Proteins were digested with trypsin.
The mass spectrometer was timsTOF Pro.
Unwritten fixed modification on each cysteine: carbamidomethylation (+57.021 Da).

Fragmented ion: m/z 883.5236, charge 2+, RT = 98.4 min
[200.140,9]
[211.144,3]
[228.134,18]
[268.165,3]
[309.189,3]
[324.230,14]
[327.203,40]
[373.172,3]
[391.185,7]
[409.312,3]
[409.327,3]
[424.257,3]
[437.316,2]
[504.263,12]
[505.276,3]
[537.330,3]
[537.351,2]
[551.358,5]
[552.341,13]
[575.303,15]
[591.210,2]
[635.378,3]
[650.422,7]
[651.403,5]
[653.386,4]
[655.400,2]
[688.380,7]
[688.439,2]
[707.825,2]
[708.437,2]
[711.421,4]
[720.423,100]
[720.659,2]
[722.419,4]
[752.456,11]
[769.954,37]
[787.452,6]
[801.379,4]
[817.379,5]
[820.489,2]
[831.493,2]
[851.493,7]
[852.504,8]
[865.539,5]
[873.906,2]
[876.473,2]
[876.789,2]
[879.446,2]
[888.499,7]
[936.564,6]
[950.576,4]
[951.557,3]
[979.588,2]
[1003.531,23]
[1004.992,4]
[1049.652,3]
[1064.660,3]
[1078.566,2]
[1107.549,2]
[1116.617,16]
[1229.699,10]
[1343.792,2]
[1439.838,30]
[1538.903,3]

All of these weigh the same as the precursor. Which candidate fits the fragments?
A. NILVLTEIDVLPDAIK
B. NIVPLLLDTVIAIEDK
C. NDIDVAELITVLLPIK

Choose B, NIVPLLLDTVIAIEDK. Matches among the b and y ions: 3 for A, 19 for B and 0 for C.

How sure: 0.99
Peak assignments:
720.423 y_13^2
327.203 b_3
769.954 y_14^2
1439.838 y_13
1003.531 y_9
228.134 b_2
1116.617 y_10
575.303 y_5
324.230 internal PLL
552.341 internal PLLLD
504.263 y_4
1229.699 y_11
200.140 a_2
391.185 y_3
888.499 y_8
650.422 b_6
688.380 y_6
787.452 y_7
653.386 internal PLLLDT
711.421 y_13-H2O^2
424.257 b_4
373.172 y_3-H2O
1538.903 y_14
537.330 b_5
211.144 internal PL
309.189 b_3-H2O
979.588 b_9
Looks chimeric with: TNDEMLLVYLSSLIR, charge 2, m/z 883.97; its peaks: b_5 591.210, y_6 688.439, b_7 817.379, y_7 851.493